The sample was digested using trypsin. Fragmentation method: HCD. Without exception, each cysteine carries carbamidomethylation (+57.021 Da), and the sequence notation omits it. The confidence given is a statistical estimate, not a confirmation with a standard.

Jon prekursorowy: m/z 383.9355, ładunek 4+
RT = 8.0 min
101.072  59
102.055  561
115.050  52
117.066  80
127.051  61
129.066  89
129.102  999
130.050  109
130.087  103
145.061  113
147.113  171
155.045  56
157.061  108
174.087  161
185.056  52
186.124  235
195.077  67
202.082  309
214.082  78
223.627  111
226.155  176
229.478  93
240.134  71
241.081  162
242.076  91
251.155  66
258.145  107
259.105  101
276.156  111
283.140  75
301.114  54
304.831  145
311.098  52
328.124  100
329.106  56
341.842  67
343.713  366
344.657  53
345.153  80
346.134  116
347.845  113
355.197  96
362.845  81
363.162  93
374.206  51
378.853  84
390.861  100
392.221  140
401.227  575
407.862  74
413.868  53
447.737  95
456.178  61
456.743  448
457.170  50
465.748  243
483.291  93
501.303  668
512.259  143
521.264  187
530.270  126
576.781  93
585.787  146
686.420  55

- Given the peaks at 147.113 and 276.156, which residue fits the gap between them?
  Gap of 129.043 observed, consistent with residue mass 129.043 for glutamate (E).

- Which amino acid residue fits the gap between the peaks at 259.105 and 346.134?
  A difference of 87.029 is observed; it matches serine (S), residue mass 87.032.

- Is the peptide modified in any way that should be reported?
  No.

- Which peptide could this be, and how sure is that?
  NSGSQEEDGKPKEK (confidence 99%)

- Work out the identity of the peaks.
  147.113 (y(1)), 276.156 (y(2)), 501.303 (y(4)), 251.155 (y(4)^2+), 686.420 (y(6)), 343.713 (y(6)^2+), 229.478 (y(6)^3+), 401.227 (y(7)^2+), 465.748 (y(8)^2+), 530.270 (y(9)^2+), 202.082 (b(2)), 259.105 (b(3)), 346.134 (b(4)), 129.102 (y(1)-H2O), 130.087 (y(1)-NH3), 258.145 (y(2)-H2O), 483.291 (y(4)-H2O), 392.221 (y(7)-H2O^2+), 456.743 (y(8)-H2O^2+), 521.264 (y(9)-H2O^2+), 585.787 (y(10)-NH3^2+), 185.056 (b(2)-NH3), 242.076 (b(3)-NH3), 328.124 (b(4)-H2O), 329.106 (b(4)-NH3), 457.170 (b(5)-NH3), 174.087 (a(2)), 117.066 (internal SG-CO), 127.051 (internal SG-H2O), 145.061 (internal SG), 186.124 (internal GK), 226.155 (internal KP), 355.197 (internal PKE), 101.072 (imm(Q)), 102.055 (imm(E))

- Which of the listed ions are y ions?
  y1, y2, y4, y6, y7, y8 and y9.

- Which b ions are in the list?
  b2, b3 and b4.